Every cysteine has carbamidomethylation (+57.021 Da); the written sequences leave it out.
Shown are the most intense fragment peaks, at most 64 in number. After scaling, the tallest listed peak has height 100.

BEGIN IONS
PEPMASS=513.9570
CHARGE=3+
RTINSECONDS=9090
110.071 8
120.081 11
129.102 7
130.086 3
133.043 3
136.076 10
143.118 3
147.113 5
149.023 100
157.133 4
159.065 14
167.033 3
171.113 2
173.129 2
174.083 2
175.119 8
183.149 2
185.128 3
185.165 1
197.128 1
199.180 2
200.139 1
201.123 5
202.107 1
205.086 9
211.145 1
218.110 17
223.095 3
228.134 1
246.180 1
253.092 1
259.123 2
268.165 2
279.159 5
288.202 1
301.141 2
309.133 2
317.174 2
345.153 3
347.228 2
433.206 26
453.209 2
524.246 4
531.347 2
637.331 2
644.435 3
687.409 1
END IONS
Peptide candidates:
1) SLHDALCVLALTVK (prob. 0.90)
Formula: C68H118N18O20S
Calculated mass: 1538.8490 Da
Precursor error: +0.1 ppm
Explained intensity: 16%
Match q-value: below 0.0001
From protein: T-complex protein 1 subunit beta (G4VQK1)
Observed mass: 1538.849 Da
Residues the ladder does not order: S1-L2, H3-D4, C7-V8, A10-L11
Labelled peaks: imm. H = 110.071, y1-H2O = 129.102, y1-NH3 = 130.086, imm. C(cam) = 133.043, y1 = 147.113, a2 = 173.129, b2 = 201.123, y2 = 246.180, y3 = 347.228, b4 = 453.209, b5 = 524.246, y5 = 531.347, b6 = 637.331, y6 = 644.435

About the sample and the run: This sample is of Schistosoma mansoni origin. Experimental condition: material: male posterior third (back end); time: adult, 45 days after mouse infection; sex: male. The digesting enzyme was trypsin.